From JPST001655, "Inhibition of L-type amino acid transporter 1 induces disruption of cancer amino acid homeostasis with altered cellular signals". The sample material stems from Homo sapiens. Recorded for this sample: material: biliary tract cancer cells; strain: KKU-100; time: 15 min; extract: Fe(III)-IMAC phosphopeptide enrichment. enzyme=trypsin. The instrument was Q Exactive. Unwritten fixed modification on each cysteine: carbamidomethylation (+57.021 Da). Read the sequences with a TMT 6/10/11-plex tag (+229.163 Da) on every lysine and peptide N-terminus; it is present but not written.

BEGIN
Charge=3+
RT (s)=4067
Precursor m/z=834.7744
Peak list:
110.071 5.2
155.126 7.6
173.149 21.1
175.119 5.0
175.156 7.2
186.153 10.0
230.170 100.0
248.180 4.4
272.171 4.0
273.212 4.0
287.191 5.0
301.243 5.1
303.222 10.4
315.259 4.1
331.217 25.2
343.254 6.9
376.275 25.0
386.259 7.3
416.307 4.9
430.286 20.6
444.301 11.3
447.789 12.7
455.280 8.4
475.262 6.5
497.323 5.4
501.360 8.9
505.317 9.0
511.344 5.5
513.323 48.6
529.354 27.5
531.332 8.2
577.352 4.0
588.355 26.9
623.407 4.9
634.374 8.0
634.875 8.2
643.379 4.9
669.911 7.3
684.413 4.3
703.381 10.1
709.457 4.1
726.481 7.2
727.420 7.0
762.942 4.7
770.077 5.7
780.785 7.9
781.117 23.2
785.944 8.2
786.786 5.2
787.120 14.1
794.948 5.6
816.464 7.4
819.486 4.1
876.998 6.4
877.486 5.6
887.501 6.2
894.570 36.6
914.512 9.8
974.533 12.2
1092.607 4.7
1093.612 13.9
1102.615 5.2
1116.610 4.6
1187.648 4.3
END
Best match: TLS[Phospho]PGKENVSALDM[Oxidation]EK (confidence 90%) / TLSPGKENVS[Phospho]ALDM[Oxidation]EK (confidence 10%)
Mods: phosphorylation on S3 and oxidation on M14
Chemical formula: C96[13C]12H184N22[15N]3O37PS
Monoisotopic mass: 2501.3057 Da
Error: -1.7 ppm
Explained intensity: 47%
From protein: Pinin (PNN, Q9H307)
Species: Homo sapiens
Fragment ions for the first candidate: 230.170 whole tag; 303.222 a1; 331.217 b1; 376.275 y1; 416.307 a2; 444.301 b2; 505.317 y2; 513.323 b3-H3PO4; 577.352 b7-H3PO4++; 588.355 y3-CH4SO; 634.374 b8-H3PO4++; 634.875 b8-H3PO4++ M+1; 703.381 y4-CH4SO; 727.420 b10-H3PO4++; 762.942 b11-H3PO4++; 816.464 y5-CH4SO; 819.486 b12-H3PO4++; 876.998 b13-H3PO4++; 887.501 y6-CH4SO; 974.533 y7-CH4SO; 1187.648 y9-CH4SO